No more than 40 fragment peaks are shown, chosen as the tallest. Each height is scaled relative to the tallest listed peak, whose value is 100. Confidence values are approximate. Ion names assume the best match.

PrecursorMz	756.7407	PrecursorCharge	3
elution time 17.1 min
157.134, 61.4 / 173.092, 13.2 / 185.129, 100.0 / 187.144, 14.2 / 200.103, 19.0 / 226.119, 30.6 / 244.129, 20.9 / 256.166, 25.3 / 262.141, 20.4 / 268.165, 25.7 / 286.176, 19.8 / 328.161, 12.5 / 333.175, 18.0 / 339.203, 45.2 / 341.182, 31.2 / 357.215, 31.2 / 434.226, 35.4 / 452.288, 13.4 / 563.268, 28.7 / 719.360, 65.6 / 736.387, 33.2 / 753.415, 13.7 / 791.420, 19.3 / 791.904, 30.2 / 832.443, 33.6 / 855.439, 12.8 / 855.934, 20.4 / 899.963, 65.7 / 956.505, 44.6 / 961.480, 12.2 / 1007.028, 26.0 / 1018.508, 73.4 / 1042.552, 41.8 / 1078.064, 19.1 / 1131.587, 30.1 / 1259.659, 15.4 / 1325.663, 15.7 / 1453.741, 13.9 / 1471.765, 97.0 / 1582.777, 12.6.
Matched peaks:
y2 +DK: 262.141
y3 +A: 333.175
y4 +T: 434.226
y5 +E: 563.268
y7 +GV: 719.360
y8 +L: 832.443
y9 +E: 961.480
y10 +G: 1018.508
y11 +I: 1131.587
y14 +PDK: 1471.765
y14++: 736.387
y17++ +AQQ: 899.963
y18++ +I: 956.505
y19++ +T: 1007.028
y20++ +A: 1042.552
y21++ +A: 1078.064
b2 +LA: 185.129
b3 +A: 256.166
b4 +T: 357.215
y2-H2O: 244.129
y14-H2O: 1453.741
y15-H2O++: 791.420
y15-NH3++: 791.904
y16-H2O++: 855.439
y16-NH3++: 855.934
b4-H2O: 339.203
b5-H2O: 452.288
a2: 157.134
int. AT: 173.092
int. AQ: 200.103
int. QP: 226.119
int. ATI-H2O: 268.165
int. ATI: 286.176
int. AQQ: 328.161
int. PDK: 341.182
Ranking:
* LAATIAQQPDKIGELGVETADK 0.99
Modifications: none | Theoretical neutral mass: 2267.2009 Da | Mass error: -0.3 ppm | Share of listed intensity explained: 94% | Backbone bonds with an ion: 15 of 21 | Observed mass: 2267.200 Da

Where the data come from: Sample conditions: organism: Anoplocephala perfoliata; material: excretory-secretory products (culture supernatant of adult worms); medium: supplemented DMEM; time: 5 h in vitro maintenance. The protein sample was treated with trypsin for digestion. The peptides were measured on Q Exactive HF.